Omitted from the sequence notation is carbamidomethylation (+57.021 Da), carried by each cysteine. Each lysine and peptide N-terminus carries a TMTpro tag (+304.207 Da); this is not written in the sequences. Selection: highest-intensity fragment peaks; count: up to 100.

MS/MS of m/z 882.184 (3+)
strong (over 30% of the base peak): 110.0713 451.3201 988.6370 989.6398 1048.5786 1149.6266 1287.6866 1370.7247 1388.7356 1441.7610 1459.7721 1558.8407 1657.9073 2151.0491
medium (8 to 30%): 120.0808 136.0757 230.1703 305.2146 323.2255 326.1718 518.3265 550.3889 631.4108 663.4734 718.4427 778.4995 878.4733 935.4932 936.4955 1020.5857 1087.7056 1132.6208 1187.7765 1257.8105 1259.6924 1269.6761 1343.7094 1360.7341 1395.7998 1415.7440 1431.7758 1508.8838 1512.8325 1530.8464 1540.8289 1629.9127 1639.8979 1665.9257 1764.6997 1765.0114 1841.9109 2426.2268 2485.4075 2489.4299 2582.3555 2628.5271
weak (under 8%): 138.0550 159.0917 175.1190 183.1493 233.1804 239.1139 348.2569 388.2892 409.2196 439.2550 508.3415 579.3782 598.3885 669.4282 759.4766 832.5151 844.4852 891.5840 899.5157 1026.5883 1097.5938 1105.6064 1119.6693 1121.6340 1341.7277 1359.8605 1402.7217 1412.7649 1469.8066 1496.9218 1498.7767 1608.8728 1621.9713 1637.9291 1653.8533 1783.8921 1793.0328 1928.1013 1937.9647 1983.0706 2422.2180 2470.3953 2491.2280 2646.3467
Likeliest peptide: GGVLSCGLTHTAVVPLDLVK
Probability correct: 99%
Theoretical neutral mass: 2643.5279 Da | Matched intensity: 28% | Backbone bonds with an ion: 15 of 19 | Protein match: Solute carrier family 25 member 3 (Slc25a3, P16036) | Organism: Rattus norvegicus | Neutral mass: 2643.530 Da | Cleavage: one end was not made by the enzyme | Order taken from the database: G1-V3, H10-T11, A12-V13
Fragment assignments: 451.32 y1; 988.64 y6; 1149.63 b9; 110.07 immonium H; 1048.58 b8; 1087.71 y7; 663.47 y3; 550.39 y2; 778.50 y4; 631.41 b4; 305.21 whole tag; 518.33 b3; 1257.81 y9; 718.44 b5; 935.49 b7; 878.47 b6; 1020.59 a8; 326.17 internal PLD; 439.26 internal PLDL; 891.58 y5; 409.22 internal GLTH; 1121.63 a9

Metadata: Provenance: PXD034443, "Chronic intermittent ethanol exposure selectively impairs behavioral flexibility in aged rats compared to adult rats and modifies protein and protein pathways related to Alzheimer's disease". Organism(s): Rattus norvegicus. Experimental condition: material: hippocampus; time: young adult (8 weeks old at start); tmt mix: ethanol gavage and water gavage rats; fraction: 13. The enzyme used for digestion was trypsin. The data come from Q Exactive HF.